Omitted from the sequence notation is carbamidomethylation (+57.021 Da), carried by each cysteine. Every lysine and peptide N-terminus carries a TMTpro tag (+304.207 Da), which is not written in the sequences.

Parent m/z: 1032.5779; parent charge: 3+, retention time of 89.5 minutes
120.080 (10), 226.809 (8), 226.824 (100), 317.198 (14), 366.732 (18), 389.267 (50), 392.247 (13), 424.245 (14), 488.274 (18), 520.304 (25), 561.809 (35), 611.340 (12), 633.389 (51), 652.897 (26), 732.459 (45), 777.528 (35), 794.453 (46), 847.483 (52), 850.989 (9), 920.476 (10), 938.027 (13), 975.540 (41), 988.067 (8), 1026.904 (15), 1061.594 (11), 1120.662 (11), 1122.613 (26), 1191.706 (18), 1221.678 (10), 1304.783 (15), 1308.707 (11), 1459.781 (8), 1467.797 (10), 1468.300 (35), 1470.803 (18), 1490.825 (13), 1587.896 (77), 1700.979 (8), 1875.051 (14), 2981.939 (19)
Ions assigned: immonium F = 120.080, y4^2 = 389.267, b1 = 392.247, b2 = 520.304, b3 = 633.389, y9^2 = 652.897, b4 = 732.459, y4 = 777.528, y12^2 = 794.453, b5 = 847.483, y13^2 = 850.989, y15^2 = 938.027, b6 = 975.540, precursor-NH3^3 = 1026.904, y7 = 1120.662, b7 = 1122.613, y8 = 1191.706, b8 = 1221.678, y9 = 1304.783, b9 = 1308.707, y12 = 1587.896, y13 = 1700.979, y15 = 1875.051
Match: SQLVDQFVSSLPADIAVEDGIRK [99%]
Modified residues: only the fixed ones | Monoisotopic mass: 3094.7160 Da | Error: -1.3 ppm | Organism: Bdellovibrio bacteriovorus | Measured neutral mass: 3094.712 Da | Residues whose order the peaks leave open: P12-D14, V17-D19, G20-K23

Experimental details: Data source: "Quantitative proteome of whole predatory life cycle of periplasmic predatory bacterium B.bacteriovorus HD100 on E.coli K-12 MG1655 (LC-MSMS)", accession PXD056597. Species sampled: Bdellovibrio bacteriovorus HD100. Sample details: strain: HD100 and K-12 MG1655; material: cell pellet; genotype: wild type; medium: Ca/HEPES buffer. Cleaved with trypsin. Analysis was carried out on Orbitrap Fusion Lumos.